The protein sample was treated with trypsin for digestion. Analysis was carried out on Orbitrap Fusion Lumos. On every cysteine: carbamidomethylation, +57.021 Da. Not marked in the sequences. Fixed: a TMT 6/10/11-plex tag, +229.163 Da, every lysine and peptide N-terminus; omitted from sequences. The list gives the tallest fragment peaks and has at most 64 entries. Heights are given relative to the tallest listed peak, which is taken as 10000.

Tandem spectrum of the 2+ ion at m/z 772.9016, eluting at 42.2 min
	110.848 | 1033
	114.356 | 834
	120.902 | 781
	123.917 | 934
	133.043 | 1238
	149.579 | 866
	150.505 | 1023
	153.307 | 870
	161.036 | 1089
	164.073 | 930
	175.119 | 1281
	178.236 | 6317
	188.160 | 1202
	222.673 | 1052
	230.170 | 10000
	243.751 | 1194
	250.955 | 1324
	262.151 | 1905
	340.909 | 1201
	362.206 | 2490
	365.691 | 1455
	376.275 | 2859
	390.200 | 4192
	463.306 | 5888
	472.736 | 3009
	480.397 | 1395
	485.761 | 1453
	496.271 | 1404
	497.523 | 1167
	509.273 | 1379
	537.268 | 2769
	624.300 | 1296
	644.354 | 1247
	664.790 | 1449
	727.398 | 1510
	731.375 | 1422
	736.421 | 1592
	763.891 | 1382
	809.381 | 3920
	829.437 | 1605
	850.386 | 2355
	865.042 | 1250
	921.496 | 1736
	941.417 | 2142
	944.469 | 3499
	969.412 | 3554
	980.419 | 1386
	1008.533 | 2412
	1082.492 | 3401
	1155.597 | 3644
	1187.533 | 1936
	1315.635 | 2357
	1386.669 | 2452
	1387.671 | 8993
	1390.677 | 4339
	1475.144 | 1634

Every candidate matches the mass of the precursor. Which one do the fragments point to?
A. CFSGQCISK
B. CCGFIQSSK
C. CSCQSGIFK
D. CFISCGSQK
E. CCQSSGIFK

A = CFSGQCISK.

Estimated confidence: firm
Identified fragments: 133.043 immonium C(cam) | 230.170 tag ion | 362.206 a1 | 376.275 y1 | 390.200 b1 | 463.306 y2 | 509.273 a2 | 537.268 b2 | 624.300 b3 | 736.421 y4 | 763.891 parent-H2O++ | 809.381 b5 | 921.496 y6 | 941.417 a6 | 969.412 b6 | 1008.533 y7 | 1082.492 b7 | 1155.597 y8